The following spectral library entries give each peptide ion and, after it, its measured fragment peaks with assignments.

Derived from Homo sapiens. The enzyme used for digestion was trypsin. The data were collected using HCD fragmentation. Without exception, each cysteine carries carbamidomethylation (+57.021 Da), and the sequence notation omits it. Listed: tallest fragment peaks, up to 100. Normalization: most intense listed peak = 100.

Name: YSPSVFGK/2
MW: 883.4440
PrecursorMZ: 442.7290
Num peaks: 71
100.112 4
102.092 23
119.049 3
120.081 7 immonium F
123.117 11
128.107 2
129.103 15 y1-H2O
130.086 6 y1-NH3
136.076 100 immonium Y
147.044 1
147.113 8 y1
157.098 6 int SP-CO
157.134 3
167.082 8 int SP-H2O
175.087 4
175.119 9
178.087 26
184.134 1
185.092 12 int SP
186.124 6 y2-H2O
187.108 3 y2-NH3
188.071 1
193.140 1
200.036 1
202.107 11
204.135 20 y2
210.027 5
211.009 3
216.123 26
223.108 44 a2
234.178 5
238.155 1
251.102 7 b2
252.021 4
254.113 2
264.987 3
266.150 14 int PSV-H2O
276.021 1
284.160 12 int PSV
284.187 4
284.683 2
288.203 1
291.192 1
302.196 1
312.165 1
317.682 15 y6++
326.003 1
334.011 5
334.728 12
351.203 43 y3
353.179 1
392.245 1
403.236 7
413.217 1
426.002 5
431.234 4
450.273 10 y4
470.239 1
485.287 8
506.264 3
519.292 1 y5-H2O
537.304 22 y5
547.289 3
585.376 8
628.418 1
634.356 17 y6
697.340 1
698.337 3
699.405 4
721.391 4 y7
769.370 3
Confidence in the match: secure, 99%

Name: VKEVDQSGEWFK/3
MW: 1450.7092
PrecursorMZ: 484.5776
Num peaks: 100
110.072 6
120.081 21 immonium F
129.067 3
129.103 100 y1-H2O
130.050 2
130.065 8
130.087 23 y1-NH3
132.081 7
133.061 8
136.076 3
143.118 3
145.061 3 int SG
147.113 32 y1
159.078 3 int GE-CO
159.092 46 immonium W
169.134 3
175.120 12
183.114 16
183.150 8
187.072 9 int GE
187.087 2
195.113 3
197.129 2
198.088 3
199.108 2
201.124 10
211.108 8
211.144 3 b2-NH3
222.124 3
227.066 3
228.172 14 b2
231.149 3
240.134 14 int KE-H2O
244.093 9 int DQ
258.146 6 int KE
268.130 7
274.104 4 int SGE
276.172 7 y2-H2O
278.078 2
286.160 3 b5++
289.135 6
294.182 45 y2
294.673 3
296.088 3
298.117 2 int EW-H2O
306.159 11 int WF-CO
316.129 2 int EW
326.137 6
329.219 2 a3
334.157 3 int WF
339.203 8 b3-H2O
357.214 22 b3
367.126 2
373.146 11
374.159 2
374.215 3
383.163 3
385.208 17
401.172 2
409.819 2
430.732 2
435.242 2
442.174 2
448.797 2
454.230 7
455.222 2
456.284 11 b4
460.184 7 int SGEW
463.238 2 y3-NH3
468.249 3
472.244 23 int KEVD
480.262 42 y3
489.272 3
500.234 3
537.282 8
553.219 3
571.219 6
571.313 14 b5
582.288 2
583.274 3
588.337 9
591.295 8 y4-H2O
600.301 10
608.323 3
609.302 13 y4
648.317 3 y5-H2O
652.293 2
659.316 4
666.326 53 y5
669.316 4
677.332 2
682.341 3 b6-NH3
687.334 2
699.367 2 b6
753.357 39 y6
846.377 8
864.387 19 y7-NH3
961.375 2
996.449 3 y8
1095.496 2 y9
Confidence in the match: secure, 99%

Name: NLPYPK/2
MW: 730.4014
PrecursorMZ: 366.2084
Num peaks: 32
113.108 1
129.103 17 y1-H2O
130.087 5 y1-NH3
136.076 3 immonium Y
138.092 7
141.102 10
147.113 12 y1
155.118 20
166.086 2
183.113 25
200.140 80 a2
203.052 2
209.128 2
221.104 3
226.155 24 y2-H2O
227.139 2 y2-NH3
228.135 5 b2
233.129 13 int PY-CO
244.166 100 y2
249.099 13
252.645 10 y4++
261.124 9 int PY
263.139 6
267.109 20
291.134 2
320.172 2
340.177 2
348.166 5
349.179 2
407.229 15 y3
504.282 31 y4
627.350 4
Confidence in the match: probable, 85%
Other candidates: NIPYPK, outside chance, 5%

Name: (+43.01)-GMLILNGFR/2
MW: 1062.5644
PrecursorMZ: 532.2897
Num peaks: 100
183.145 3
183.184 3
189.065 3
191.165 6
199.121 8
199.176 9
204.076 9
211.139 3
211.190 4
212.134 5
213.171 4
214.167 10
218.194 3
219.209 3
220.205 12
221.134 7
222.212 3
227.170 5
230.145 3
232.070 59
233.160 3
241.186 3
246.177 3
254.156 3
255.145 68
255.169 4
255.182 3
261.159 5
272.171 25
283.174 3
284.211 9
285.209 21
292.254 5
293.253 7
302.148 3
317.164 13 a3
322.185 3 y2
332.245 3
332.295 5
333.293 16
334.291 3
345.158 54 b3
355.233 9
363.279 3
379.208 10 y3
402.213 4
410.259 3
419.238 3
454.301 25 int LILN
456.247 3
458.244 11 b4
462.344 7
463.222 3
476.224 4 y4-NH3
487.278 5
493.250 32 y4
497.287 3
499.830 4
503.352 6
505.291 13
511.351 3
511.850 5
512.356 9
513.329 3
514.314 6
515.299 7
518.342 3
519.374 3
520.247 12
523.346 6
527.280 5
575.349 4
589.309 4 y5-NH3
591.284 5
596.301 10
598.313 4
606.335 100 y5
614.313 5
616.322 3
618.377 20
634.445 3
648.305 19
650.422 10
670.412 12
690.423 5
695.370 9
697.378 5
702.388 6 y6-NH3
717.408 4
719.424 78 y6
726.414 3
731.459 9
748.493 2
763.505 3
822.505 7
832.502 28 y7
845.586 11
874.545 4
882.394 4
913.525 10
Confidence in the match: secure, 99%